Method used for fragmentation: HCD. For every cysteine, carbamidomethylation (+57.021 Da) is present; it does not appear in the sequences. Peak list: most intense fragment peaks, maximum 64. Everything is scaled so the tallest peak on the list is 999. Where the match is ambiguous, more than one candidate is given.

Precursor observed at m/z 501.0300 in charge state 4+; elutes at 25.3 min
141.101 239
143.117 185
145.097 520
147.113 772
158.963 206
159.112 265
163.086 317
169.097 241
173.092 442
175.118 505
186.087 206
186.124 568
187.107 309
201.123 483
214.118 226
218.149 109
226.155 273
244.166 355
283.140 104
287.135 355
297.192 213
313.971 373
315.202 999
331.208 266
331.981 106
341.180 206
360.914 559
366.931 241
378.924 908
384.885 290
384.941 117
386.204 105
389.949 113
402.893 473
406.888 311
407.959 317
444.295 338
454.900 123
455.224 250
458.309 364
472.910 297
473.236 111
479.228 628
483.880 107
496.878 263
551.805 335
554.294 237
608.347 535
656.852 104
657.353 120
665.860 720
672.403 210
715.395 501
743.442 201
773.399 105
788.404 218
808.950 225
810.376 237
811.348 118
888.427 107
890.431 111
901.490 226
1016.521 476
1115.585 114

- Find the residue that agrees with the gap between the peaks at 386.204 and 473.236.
  For a gap of 87.032, the match is serine (S), with residue mass 87.032.

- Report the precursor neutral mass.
  2000.091 Da, obtained as 4 × (m/z − 1.00728).

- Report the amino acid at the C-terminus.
  Lysine, i.e. K.

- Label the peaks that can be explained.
  y1 +K at 147.113 | y2 +A at 218.149 | y3 +P at 315.202 | y9^2 at 551.805 | y10^2 +L at 608.347 | y11^2 +D at 665.860 | y12^2 +V at 715.395 | b2 +TA at 173.092 | b3 +N at 287.135 | b4 +V at 386.204 | b5 +S at 473.236 | y2-NH3 at 201.123 | y3-H2O at 297.192 | y11-H2O^2 at 656.852 | y11-NH3^2 at 657.353 | b5-H2O at 455.224 | b6-H2O at 554.294 | a2 at 145.097

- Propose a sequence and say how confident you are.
  TANVSVVDLTCRLEKPAK
Confidence in the match: probable

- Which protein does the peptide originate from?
  Glyceraldehyde-3-phosphate dehydrogenase (GAPDH, P04406), residues 237 to 254.

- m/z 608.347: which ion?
  The identity of the m/z 608.347 peak is y10^2: the last 10 residues (LTCRLEKPAK), charge 2+.

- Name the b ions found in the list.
  b2, b3, b4 and b5.